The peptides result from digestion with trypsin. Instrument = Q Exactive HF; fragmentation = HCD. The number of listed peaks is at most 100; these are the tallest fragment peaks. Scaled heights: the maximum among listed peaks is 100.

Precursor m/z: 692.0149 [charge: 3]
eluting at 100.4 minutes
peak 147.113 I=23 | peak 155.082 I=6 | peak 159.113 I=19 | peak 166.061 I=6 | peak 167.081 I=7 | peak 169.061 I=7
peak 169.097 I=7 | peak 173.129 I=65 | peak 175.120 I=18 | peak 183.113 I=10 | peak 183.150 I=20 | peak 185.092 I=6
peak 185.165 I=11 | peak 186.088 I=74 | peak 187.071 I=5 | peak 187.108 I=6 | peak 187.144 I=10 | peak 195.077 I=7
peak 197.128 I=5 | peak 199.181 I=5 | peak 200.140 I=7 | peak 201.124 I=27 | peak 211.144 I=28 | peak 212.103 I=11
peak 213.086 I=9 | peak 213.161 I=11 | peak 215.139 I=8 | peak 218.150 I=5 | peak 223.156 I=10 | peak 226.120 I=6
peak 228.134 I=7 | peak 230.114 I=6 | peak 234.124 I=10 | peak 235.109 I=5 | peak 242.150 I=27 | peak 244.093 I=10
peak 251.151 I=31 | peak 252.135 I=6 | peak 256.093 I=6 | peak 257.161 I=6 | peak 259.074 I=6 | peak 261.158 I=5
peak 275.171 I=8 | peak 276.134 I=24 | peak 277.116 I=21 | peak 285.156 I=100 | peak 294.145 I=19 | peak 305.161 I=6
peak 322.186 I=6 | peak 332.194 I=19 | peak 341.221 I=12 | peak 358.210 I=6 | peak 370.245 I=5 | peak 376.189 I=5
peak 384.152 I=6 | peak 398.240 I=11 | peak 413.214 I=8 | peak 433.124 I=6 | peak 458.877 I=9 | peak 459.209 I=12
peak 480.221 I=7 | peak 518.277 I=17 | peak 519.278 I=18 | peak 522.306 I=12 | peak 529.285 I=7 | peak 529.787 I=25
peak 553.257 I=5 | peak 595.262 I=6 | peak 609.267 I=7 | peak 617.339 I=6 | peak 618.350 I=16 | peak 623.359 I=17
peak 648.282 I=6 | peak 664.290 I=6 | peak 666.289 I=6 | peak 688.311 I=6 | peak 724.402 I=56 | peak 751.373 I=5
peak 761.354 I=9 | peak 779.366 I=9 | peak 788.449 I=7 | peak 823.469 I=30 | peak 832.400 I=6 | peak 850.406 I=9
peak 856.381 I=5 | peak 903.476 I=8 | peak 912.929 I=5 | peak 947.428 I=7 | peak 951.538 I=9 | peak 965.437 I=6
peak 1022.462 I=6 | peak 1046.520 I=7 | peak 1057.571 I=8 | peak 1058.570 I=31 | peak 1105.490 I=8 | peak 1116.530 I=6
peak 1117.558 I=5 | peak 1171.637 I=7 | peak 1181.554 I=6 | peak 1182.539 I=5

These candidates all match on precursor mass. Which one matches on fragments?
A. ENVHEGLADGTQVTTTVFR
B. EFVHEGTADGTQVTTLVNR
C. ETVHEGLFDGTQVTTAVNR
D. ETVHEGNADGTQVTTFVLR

It is A, ENVHEGLADGTQVTTTVFR.

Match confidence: confident, 99%
What each peak is: 175.120 = y1 | 322.186 = y2 | 522.306 = y4 | 623.359 = y5 | 724.402 = y6 | 823.469 = y7 | 951.538 = y8 | 244.093 = b2 | 480.221 = b4 | 609.267 = b5 | 666.289 = b6 | 779.366 = b7 | 850.406 = b8 | 965.437 = b9 | 1022.462 = b10 | 305.161 = y2-NH3 | 518.277 = y9-NH3^2 | 648.282 = b6-H2O | 761.354 = b7-H2O | 832.400 = b8-H2O | 947.428 = b9-H2O | 1105.490 = b11-H2O | 553.257 = b11-H2O^2 | 751.373 = a7 | 242.150 = internal-GLA